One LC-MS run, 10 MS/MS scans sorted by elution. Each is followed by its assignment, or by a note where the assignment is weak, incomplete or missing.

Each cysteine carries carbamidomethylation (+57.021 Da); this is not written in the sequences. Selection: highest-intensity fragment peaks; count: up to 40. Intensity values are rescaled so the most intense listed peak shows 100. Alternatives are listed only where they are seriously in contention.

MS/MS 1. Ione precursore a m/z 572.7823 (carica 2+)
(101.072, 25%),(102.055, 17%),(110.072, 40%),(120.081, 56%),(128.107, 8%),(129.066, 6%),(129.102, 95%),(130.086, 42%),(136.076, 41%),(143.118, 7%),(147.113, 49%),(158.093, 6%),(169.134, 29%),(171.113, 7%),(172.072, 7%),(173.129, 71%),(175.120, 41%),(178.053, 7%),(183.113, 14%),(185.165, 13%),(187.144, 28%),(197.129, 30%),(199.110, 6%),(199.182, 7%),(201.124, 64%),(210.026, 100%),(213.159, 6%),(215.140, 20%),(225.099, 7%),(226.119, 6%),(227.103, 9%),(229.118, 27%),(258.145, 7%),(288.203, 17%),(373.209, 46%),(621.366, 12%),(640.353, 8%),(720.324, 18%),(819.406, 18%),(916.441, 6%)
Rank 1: IDPVTMDPEK (firm)
Annotated peaks:
| m/z | ion |
|---|---|
| 129.102 | y1-H2O |
| 201.124 | a2 |
| 147.113 | y1 |
| 373.209 | y3 |
| 130.086 | y1-NH3 |
| 229.118 | b2 |
| 720.324 | y6 |
| 819.406 | y7 |
| 102.055 | immonium E |
| 258.145 | y2-H2O |
| 916.441 | y8 |

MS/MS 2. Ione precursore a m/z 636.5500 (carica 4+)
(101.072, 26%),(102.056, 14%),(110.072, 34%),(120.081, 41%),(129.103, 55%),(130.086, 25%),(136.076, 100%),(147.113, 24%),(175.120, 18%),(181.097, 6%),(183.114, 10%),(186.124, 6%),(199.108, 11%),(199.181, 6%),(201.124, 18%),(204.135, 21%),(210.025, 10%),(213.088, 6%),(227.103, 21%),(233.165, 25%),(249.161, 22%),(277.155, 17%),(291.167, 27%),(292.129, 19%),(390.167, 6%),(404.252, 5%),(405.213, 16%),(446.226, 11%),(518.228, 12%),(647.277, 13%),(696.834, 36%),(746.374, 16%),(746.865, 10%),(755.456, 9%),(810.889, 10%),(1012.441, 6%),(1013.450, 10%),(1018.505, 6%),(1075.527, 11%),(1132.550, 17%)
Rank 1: LYQPEYQ(+0.98)EVSTEEQREEISGK (good)
Annotated peaks:
| m/z | ion |
|---|---|
| 136.076 | immonium Y |
| 129.103 | y1-H2O |
| 696.834 | y12 2+ |
| 291.167 | y3 |
| 101.072 | immonium Q |
| 130.086 | y1-NH3 |
| 147.113 | y1 |
| 249.161 | a2 |
| 227.103 | internal-PE |
| 204.135 | y2 |
| 292.129 | internal-YQ |
| 201.124 | internal-IS |
| 277.155 | b2 |
| 405.213 | b3 |
| 746.374 | y13 2+ |
| 102.056 | immonium E |
| 518.228 | internal-YQPE |
| 1075.527 | y9 |
| 199.108 | internal-PE-CO |
| 810.889 | y14 2+ |
| 183.114 | internal-IS-H2O |
| 186.124 | y2-H2O |
| 390.167 | internal-PEY |
| 404.252 | y4 |

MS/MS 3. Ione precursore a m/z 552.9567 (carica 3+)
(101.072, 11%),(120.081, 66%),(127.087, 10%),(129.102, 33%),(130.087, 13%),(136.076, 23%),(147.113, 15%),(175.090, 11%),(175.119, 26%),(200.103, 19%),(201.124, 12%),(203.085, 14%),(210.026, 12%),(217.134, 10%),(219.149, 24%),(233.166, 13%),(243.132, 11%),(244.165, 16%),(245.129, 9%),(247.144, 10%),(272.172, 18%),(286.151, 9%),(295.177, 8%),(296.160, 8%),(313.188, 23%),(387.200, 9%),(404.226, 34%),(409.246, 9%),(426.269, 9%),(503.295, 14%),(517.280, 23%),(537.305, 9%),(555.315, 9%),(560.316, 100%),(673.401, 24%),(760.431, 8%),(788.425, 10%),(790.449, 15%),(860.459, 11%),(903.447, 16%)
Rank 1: QALLEAQDDLGVTQR (firm)
Annotated peaks:
| m/z | ion |
|---|---|
| 560.316 | y5 |
| 404.226 | y3 |
| 175.119 | y1 |
| 673.401 | y6 |
| 313.188 | b3 |
| 200.103 | b2 |
| 903.447 | y8 |
| 503.295 | y4 |
| 201.124 | internal-VT |
| 243.132 | internal-LE |
| 101.072 | a1 |
| 788.425 | y7 |
| 387.200 | y3-NH3 |
| 555.315 | b5 |
| 426.269 | b4 |
| 537.305 | b5-H2O |
| 286.151 | y2-NH3 |
| 409.246 | b4-NH3 |
| 295.177 | b3-H2O |
| 296.160 | b3-NH3 |

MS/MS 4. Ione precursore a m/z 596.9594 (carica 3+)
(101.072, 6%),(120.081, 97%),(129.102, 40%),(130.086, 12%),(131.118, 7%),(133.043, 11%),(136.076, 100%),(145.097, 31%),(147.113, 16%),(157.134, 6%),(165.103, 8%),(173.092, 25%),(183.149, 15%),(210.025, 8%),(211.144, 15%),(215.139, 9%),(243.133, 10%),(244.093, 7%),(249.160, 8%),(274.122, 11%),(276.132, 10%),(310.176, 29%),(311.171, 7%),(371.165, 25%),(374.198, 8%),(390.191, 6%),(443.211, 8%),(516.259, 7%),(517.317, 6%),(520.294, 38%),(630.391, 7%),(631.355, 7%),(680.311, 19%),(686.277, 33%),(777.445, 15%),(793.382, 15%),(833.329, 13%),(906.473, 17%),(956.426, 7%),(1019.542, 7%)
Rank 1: KAQDQDFYLCPIYK (tentative)
Annotated peaks:
| m/z | ion |
|---|---|
| 136.076 | immonium Y |
| 120.081 | immonium F |
| 129.102 | y1-H2O |
| 310.176 | y2 |
| 147.113 | y1 |
| 130.086 | y1-NH3 |
| 133.043 | immonium C(cam) |
| 311.171 | b3-NH3 |
| 101.072 | immonium Q |

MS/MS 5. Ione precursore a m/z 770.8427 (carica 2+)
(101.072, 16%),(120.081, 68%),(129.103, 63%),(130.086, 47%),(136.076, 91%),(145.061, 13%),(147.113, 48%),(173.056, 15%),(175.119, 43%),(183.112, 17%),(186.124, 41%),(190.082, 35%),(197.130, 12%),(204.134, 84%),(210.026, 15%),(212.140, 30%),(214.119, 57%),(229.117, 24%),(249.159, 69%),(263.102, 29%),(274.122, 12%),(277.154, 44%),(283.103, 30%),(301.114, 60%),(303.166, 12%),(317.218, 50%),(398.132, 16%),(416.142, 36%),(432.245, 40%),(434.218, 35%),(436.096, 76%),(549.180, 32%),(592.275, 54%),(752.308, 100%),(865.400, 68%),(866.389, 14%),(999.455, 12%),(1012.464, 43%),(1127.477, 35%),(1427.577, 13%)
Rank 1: IN(+0.98)GQDFLCCDLGK (firm)
Annotated peaks:
| m/z | ion |
|---|---|
| 752.308 | y6 |
| 204.134 | y2 |
| 436.096 | internal-CCD |
| 120.081 | immonium F |
| 865.400 | y7 |
| 129.103 | y1-H2O |
| 301.114 | internal-N(+0.98)GQ |
| 592.275 | y5 |
| 317.218 | y3 |
| 147.113 | y1 |
| 130.086 | y1-NH3 |
| 1012.464 | y8 |
| 186.124 | y2-H2O |
| 432.245 | y4 |
| 416.142 | internal-N(+0.98)GQD |
| 1127.477 | y9 |
| 549.180 | internal-LCCD |
| 263.102 | internal-DF |
| 229.117 | b2 |
| 101.072 | immonium Q |
| 173.056 | internal-N(+0.98)G |
| 145.061 | internal-N(+0.98)G-CO |
| 1427.577 | y12 |
| 274.122 | internal-LC |

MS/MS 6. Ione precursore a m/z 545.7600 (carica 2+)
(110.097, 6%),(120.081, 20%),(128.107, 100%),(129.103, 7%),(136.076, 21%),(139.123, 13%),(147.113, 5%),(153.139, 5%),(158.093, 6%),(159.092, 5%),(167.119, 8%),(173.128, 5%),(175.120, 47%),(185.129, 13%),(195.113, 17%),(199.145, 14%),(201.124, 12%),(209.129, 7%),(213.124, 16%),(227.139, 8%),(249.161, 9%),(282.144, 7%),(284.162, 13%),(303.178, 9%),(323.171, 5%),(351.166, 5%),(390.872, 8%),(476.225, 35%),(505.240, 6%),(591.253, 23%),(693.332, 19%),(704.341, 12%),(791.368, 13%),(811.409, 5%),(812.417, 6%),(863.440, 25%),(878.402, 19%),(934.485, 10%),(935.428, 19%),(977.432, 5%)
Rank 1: (+42.01)-LGSSLDWDR (firm)
Annotated peaks:
| m/z | ion |
|---|---|
| 128.107 | a1 |
| 175.120 | y1 |
| 476.225 | y3 |
| 591.253 | y4 |
| 878.402 | y7 |
| 935.428 | y8 |
| 195.113 | b2-H2O |
| 213.124 | b2 |
| 791.368 | y6 |
| 185.129 | a2 |
| 704.341 | y5 |
| 201.124 | internal-SL |
| 282.144 | b3-H2O |
| 158.093 | y1-NH3 |
| 159.092 | immonium W |
| 173.128 | internal-SL-CO |

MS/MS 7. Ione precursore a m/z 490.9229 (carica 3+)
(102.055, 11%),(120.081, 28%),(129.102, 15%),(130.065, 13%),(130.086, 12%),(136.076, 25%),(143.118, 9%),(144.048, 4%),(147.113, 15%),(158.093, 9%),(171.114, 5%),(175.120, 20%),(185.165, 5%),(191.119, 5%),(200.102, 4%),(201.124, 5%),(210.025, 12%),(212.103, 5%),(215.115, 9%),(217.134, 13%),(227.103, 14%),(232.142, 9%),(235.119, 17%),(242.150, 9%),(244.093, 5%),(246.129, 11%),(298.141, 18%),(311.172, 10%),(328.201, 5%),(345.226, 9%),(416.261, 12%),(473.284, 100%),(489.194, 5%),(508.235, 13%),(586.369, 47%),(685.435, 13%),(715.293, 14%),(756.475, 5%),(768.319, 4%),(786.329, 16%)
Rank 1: SSAQDPQ(+0.98)AVLGALGR (good) or SSAQ(+0.98)DPQAVLGALGR (speculative)
The site of the modification is ambiguous.
Annotated peaks for the first candidate:
| m/z | ion |
|---|---|
| 473.284 | y5 |
| 586.369 | y6 |
| 175.120 | y1 |
| 298.141 | internal-PQ(+0.98)A |
| 786.329 | b8 |
| 227.103 | internal-PQ(+0.98) |
| 715.293 | b7 |
| 685.435 | y7 |
| 416.261 | y4 |
| 232.142 | y2 |
| 143.118 | internal-AV-CO |
| 215.115 | y2-NH3 |
| 242.150 | internal-LGA |
| 158.093 | y1-NH3 |
| 345.226 | y3 |
| 171.114 | internal-AV |
| 489.194 | b5 |
| 328.201 | y3-NH3 |
| 244.093 | internal-QD |
| 756.475 | y8 |
| 768.319 | b8-H2O |
| 200.102 | internal-AQ |

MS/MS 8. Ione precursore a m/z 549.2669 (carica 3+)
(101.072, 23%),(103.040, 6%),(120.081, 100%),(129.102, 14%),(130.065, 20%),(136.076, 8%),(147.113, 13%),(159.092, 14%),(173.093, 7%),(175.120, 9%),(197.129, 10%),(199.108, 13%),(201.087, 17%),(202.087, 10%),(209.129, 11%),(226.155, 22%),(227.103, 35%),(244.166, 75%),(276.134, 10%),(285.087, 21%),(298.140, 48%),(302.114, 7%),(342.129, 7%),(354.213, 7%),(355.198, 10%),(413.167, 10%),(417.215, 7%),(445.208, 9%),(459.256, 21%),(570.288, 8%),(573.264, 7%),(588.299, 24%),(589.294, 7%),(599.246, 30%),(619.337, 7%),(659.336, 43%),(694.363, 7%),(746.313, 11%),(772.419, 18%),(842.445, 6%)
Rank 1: WDPEAFQLAESQPK (firm)
Annotated peaks:
| m/z | ion |
|---|---|
| 120.081 | immonium F |
| 244.166 | y2 |
| 298.140 | internal-PEA |
| 659.336 | y6 |
| 227.103 | internal-PE |
| 599.246 | b5 |
| 588.299 | y5 |
| 101.072 | immonium Q |
| 226.155 | y2-H2O |
| 459.256 | y4 |
| 772.419 | y7 |
| 201.087 | internal-EA |
| 129.102 | y1-H2O |
| 159.092 | immonium W |
| 199.108 | internal-PE-CO |
| 147.113 | y1 |
| 746.313 | b6 |
| 276.134 | internal-FQ |
| 413.167 | internal-DPEA |
| 355.198 | y3-NH3 |
| 445.208 | internal-PEAF |
| 570.288 | y5-H2O |
| 173.093 | internal-EA-CO |
| 573.264 | internal-PEAFQ |
| 302.114 | b2 |
| 342.129 | internal-DPE |
| 354.213 | y3-H2O |

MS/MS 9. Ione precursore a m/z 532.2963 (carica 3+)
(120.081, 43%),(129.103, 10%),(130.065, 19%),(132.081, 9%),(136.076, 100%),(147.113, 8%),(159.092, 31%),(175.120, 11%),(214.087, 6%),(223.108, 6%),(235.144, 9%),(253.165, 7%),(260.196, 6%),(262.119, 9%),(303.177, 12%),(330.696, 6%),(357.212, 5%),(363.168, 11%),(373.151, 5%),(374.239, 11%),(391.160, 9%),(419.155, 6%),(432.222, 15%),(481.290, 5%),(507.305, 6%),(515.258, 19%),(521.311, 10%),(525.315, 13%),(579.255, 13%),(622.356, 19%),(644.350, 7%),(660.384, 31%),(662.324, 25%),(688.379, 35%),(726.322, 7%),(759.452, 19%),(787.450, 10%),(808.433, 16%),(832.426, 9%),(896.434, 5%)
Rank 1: IRGPTYVWTFNLK (firm)
Annotated peaks:
| m/z | ion |
|---|---|
| 136.076 | immonium Y |
| 120.081 | immonium F |
| 688.379 | b6 |
| 660.384 | a6 |
| 159.092 | immonium W |
| 759.452 | a7 |
| 622.356 | y5 |
| 808.433 | y6 |
| 525.315 | b5 |
| 374.239 | y3 |
| 363.168 | internal-TFN |
| 521.311 | y4 |
| 129.103 | y1-H2O |
| 787.450 | b7 |
| 262.119 | internal-FN |
| 147.113 | y1 |
| 253.165 | b2-NH3 |
| 260.196 | y2 |
| 507.305 | b5-H2O |
| 357.212 | y3-NH3 |

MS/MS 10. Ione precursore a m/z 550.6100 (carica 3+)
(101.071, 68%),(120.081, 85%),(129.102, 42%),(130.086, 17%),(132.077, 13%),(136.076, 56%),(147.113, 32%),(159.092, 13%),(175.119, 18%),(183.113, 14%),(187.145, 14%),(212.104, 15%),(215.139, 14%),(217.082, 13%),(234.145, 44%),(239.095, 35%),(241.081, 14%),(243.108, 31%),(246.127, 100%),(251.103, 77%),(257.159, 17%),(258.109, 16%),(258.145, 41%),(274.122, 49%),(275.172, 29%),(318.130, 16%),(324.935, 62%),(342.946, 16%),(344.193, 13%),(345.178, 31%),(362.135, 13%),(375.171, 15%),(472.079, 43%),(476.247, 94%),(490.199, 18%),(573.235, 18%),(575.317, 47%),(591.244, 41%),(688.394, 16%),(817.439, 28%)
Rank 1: CITDTLQELVNQSK selected as M+1 (fair) or CITDTLQ(+0.98)ELVNQSK (speculative)
The 1 Da shift has two readings: isotope or deamidation.
Annotated peaks for the first candidate:
| m/z | ion |
|---|---|
| 246.127 | a2 |
| 476.247 | y4 |
| 101.071 | immonium Q |
| 274.122 | b2 |
| 575.317 | y5 |
| 234.145 | y2 |
| 129.102 | y1-H2O |
| 591.244 | b5 |
| 147.113 | y1 |
| 243.108 | internal-NQ |
| 345.178 | y3-NH3 |
| 817.439 | y7 |
| 490.199 | b4 |
| 573.235 | b5-H2O |
| 130.086 | y1-NH3 |
| 688.394 | y6 |
| 318.130 | internal-TDT |
| 258.109 | internal-QE |
| 375.171 | b3 |
| 215.139 | internal-IT |
| 187.145 | internal-IT-CO |
| 344.193 | y3-H2O |
| 217.082 | internal-TD |

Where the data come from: The analysed material came from Homo sapiens. Ejaculated human spermatozoa proteins fractionated and trypsin-digested; shotgun LC-MS/MS on Q Exactive instruments, with targeted LC-SRM and immunohistochemistry validation. Experimental condition: material: ejaculated spermatozoa. Cleaved with trypsin. Fragmentation technique: HCD.